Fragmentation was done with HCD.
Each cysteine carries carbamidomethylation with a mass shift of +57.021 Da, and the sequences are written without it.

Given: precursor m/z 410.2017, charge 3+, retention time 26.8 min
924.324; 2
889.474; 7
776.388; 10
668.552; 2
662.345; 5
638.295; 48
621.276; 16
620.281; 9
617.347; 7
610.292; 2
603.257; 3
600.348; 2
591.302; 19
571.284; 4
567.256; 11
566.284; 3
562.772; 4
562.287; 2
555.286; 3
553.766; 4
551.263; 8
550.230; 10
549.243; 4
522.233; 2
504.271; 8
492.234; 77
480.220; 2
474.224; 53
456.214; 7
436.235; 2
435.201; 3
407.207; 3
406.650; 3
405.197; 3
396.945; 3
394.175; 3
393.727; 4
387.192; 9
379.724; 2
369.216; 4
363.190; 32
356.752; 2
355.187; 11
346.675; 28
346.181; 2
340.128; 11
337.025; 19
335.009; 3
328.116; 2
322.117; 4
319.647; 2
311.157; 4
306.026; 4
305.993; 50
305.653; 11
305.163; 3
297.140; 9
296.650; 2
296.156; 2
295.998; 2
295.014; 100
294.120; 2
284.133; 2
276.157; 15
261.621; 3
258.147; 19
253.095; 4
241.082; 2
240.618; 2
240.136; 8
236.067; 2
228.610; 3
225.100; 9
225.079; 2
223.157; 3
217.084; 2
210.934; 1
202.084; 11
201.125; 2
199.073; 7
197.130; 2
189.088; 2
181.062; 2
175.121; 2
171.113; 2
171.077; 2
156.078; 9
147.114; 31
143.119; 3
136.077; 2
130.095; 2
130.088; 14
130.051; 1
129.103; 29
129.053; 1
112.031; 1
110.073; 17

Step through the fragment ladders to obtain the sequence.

Neutral precursor mass: 1227.583 Da, from m/z 410.2017 at charge 3+.

The y-ion series, read from the C-terminus, with a start of 19.018 (water plus a proton):
y1 147.114: +128.096 = K
y2 276.157: +129.043 = E
y3 363.190: +87.033 = S
y4 492.234: +129.044 = E
y5 591.302: +99.068 = V
y6 662.345: +71.043 = A
y7 776.388: +114.043 = N
y8 889.474: +113.086 = L/I
How far from the last y ion to MH+? 339.12 = a gap of unknown composition

b series | from N-terminus | start H+ (1.007):
b? 340.128: +339.121 = a gap of unknown composition
b? 567.256: +227.128 = a gap that fits A + R, or L/I + N, or Q + V (order open)
b? 638.295: +71.039 = A

Combined: [339.121]LNAVESEK. These steps give only the mass of each gap. L = Leu or Ile.

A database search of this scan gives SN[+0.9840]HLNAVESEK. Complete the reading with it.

SN[+0.9840]H accounts for the 339.121 gap (calc. 339.118).
The peptide's calculated mass is 1227.573 Da.

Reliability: 99%
Labelled peaks:
- 492.23: y4
- 474.22: y4-H2O
- 638.30: b6
- 363.19: y3
- 147.11: y1
- 129.10: y1-H2O
- 258.15: y2-H2O
- 591.30: y5
- 110.07: imm. H
- 621.28: b6-NH3
- 276.16: y2
- 130.09: y1-NH3
- 567.26: b5
- 340.13: b3
- 550.23: b5-NH3
- 776.39: y7
- 225.10: internal-N[+0.9840]H-CO
- 620.28: b6-H2O
- 387.19: internal-AVES
- 199.07: internal-ES-H2O
- 889.47: y8
- 662.35: y6
- 322.12: b3-H2O
- 549.24: b5-H2O
- 253.10: internal-N[+0.9840]H
- 571.28: y10(2+)
- 562.77: y10-NH3(2+)
- 435.20: b4-H2O
- 143.12: internal-AV-CO
- 562.29: y10-H2O(2+)
- 480.22: internal-N[+0.9840]HLN
- 284.13: b5(2+)
- 296.16: y5(2+)
- 436.24: y8-H2O(2+)
- 319.65: b6(2+)
- 217.08: internal-ES
- 189.09: internal-ES-CO
- 171.11: internal-AV